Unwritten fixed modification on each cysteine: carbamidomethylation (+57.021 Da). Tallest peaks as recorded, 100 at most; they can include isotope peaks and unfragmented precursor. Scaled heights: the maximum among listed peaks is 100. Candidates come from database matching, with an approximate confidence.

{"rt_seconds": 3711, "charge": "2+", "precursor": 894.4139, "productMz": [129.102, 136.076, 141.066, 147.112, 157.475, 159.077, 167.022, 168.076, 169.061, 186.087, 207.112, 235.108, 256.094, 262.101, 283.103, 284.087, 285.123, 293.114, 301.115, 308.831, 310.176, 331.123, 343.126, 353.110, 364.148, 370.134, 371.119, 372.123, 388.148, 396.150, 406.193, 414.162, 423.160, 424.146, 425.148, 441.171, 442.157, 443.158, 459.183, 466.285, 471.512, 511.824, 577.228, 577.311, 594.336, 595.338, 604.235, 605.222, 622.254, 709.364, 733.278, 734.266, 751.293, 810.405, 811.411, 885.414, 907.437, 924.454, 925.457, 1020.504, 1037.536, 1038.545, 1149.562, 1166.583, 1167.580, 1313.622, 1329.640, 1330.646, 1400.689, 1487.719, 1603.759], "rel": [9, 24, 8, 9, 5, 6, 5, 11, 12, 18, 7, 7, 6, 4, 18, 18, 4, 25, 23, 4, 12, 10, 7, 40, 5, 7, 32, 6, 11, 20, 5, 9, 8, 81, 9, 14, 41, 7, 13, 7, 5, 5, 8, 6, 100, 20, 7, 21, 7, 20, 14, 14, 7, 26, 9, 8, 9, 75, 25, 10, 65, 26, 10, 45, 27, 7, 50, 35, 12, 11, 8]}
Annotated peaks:
* 594.336 = y4
* 924.454 = y7
* 1037.536 = y8
* 1329.640 = y10
* 1166.583 = y9
* 442.157 = b5-17
* 1330.646 = y10 M+1
* 371.119 = b4-17
* 1167.580 = y9 M+1
* 1038.545 = y8 M+1
* 810.405 = y6
* 925.457 = y7 M+1
* 293.114 = int YE
* 136.076 = imm. Y
* 301.115 = b3
* 605.222 = b6-17
* 709.364 = y5
* 595.338 = y4 M+1
* 283.103 = b3-18
* 186.087 = b2
* 284.087 = b3-17
* 734.266 = b7-17
* 733.278 = b7-18
* 441.171 = b5-18
* 459.183 = b5
* 310.176 = y2
* 169.061 = b2-17
* 1400.689 = y11
* 168.076 = b2-18
* 388.148 = b4
* 1487.719 = y12
* 331.123 = int NTD
* 1020.504 = y8-17
* 1149.562 = y9-17
* 811.411 = y6 M+1
* 147.112 = y1
* 907.437 = y7-17
* 129.102 = y1-18
* 885.414 = precursor-18(2+)
* 141.066 = int SA-18
* 622.254 = b6
* 466.285 = y3
* 207.112 = int AY-28
* 370.134 = b4-18
* 604.235 = b6-18
* 235.108 = int AY
* 443.158 = b5-17 M+1
* 751.293 = b7
* 372.123 = b4-17 M+1
* 159.077 = int SA
* 577.311 = y4-17
* 364.148 = int AYE
Shortlist:
  QGDSAYELNTDQRYK	very strong
Chemical formula: C75H114N22O29 | Theoretical neutral mass: 1786.8122 Da | Precursor mass error: +0.6 ppm | Share of listed intensity explained: 81% | Bonds covered: 13 of 14 | Source protein: Uncharacterized protein (LtaPh_1612200, A0A640KCQ4) | Observed mass: 1786.813 Da | Order not shown by the fragments: Q1-G2

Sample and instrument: The study covers Leishmania tarentolae and Trypanosoma cruzi cruzi. The sample was digested using trypsin. The peptide ions were fragmented by HCD; the mass spectrometer was Q Exactive.